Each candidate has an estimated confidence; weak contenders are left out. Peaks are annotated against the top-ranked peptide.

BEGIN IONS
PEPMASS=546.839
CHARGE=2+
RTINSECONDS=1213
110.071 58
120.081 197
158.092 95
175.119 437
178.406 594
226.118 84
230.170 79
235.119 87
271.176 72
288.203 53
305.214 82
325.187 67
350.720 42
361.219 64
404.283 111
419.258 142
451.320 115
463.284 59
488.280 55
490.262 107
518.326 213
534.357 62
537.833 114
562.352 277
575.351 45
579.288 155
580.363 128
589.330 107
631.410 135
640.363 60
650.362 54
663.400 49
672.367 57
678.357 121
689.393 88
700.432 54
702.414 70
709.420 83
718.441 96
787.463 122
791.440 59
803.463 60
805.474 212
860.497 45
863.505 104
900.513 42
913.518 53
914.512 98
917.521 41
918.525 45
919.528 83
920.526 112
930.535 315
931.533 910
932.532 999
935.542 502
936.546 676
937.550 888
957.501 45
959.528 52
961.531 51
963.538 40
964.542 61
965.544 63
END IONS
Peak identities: 158.09 (y1-NH3), 175.12 (y1), 271.18 (y2-NH3), 288.20 (y2), 305.21 (intact tag), 404.28 (b1), 518.33 (b2), 537.83 (prec-H2O++), 575.35 (y5), 631.41 (b3), 672.37 (y6-NH3), 689.39 (y6), 700.43 (b4-H2O), 718.44 (b4), 787.46 (b5-H2O), 805.47 (b5)
First choice: (+304.21)-VNLSSIR
Confidence: confident
Modified residues: a TMTpro tag on the N-terminus
Matched intensity: 19%
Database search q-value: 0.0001
Taxon: Homo sapiens

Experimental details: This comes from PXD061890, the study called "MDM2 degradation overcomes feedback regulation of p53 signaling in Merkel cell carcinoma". Sample source (organism): Homo sapiens. Protein cleavage by trypsin. Fragmentation by HCD; spectra measured on Orbitrap Fusion Lumos.